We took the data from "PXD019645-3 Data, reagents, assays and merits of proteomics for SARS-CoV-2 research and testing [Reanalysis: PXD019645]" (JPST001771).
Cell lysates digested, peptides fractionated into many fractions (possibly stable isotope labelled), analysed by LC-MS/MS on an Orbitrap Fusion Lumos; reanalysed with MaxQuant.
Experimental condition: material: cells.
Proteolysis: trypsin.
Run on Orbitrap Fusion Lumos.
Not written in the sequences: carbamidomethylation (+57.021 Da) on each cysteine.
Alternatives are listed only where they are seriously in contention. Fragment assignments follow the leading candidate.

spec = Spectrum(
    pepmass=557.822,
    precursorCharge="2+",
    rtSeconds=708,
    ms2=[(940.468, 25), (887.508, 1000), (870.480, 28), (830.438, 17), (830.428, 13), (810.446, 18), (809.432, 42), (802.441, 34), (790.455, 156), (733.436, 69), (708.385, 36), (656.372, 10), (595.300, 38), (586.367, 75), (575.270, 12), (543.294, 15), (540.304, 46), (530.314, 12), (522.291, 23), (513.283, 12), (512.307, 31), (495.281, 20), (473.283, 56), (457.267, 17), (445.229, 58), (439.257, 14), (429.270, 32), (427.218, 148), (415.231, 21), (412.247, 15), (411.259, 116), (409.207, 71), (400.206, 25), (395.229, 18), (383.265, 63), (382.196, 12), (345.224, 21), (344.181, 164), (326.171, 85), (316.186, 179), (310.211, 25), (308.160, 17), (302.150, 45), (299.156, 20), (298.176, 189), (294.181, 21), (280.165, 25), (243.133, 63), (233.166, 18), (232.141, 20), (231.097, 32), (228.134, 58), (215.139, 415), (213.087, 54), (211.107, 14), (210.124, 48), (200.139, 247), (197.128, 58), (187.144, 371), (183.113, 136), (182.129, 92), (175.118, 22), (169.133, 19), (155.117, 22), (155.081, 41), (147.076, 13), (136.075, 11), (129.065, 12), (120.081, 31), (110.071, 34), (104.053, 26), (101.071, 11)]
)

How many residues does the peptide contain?
Its length is 10 residues.

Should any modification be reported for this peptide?
No modification to report.

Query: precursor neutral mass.
With 1.00728 as the proton mass, (m/z − 1.00728) × 2 = 1113.629 Da.

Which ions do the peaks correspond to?
m/z 175.118: y1 +R
m/z 232.141: y2 +G
m/z 345.224: y3 +L
m/z 473.283: y4 +Q
m/z 586.367: y5 +L
m/z 733.436: y6 +F
m/z 790.455: y7 +G
m/z 887.508: y8 +P
m/z 228.134: b2 +QV
m/z 870.480: y8-NH3
m/z 210.124: b2-H2O
m/z 211.107: b2-NH3
m/z 308.160: b3-NH3
m/z 101.071: a1
m/z 200.139: a2
m/z 302.150: internal-PGF
m/z 415.231: internal-PGFL
m/z 543.294: internal-PGFLQ
m/z 656.372: internal-PGFLQL
m/z 120.081: imm F

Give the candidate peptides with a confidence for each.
{"QVPGFLQLGR": "99%"}

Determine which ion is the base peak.
mz=887.508; ion=y8; description=the last 8 residues (PGFLQLGR), charge 1+

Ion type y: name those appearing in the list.
y1, y2, y3, y4, y5, y6, y7 and y8.

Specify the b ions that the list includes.
b2.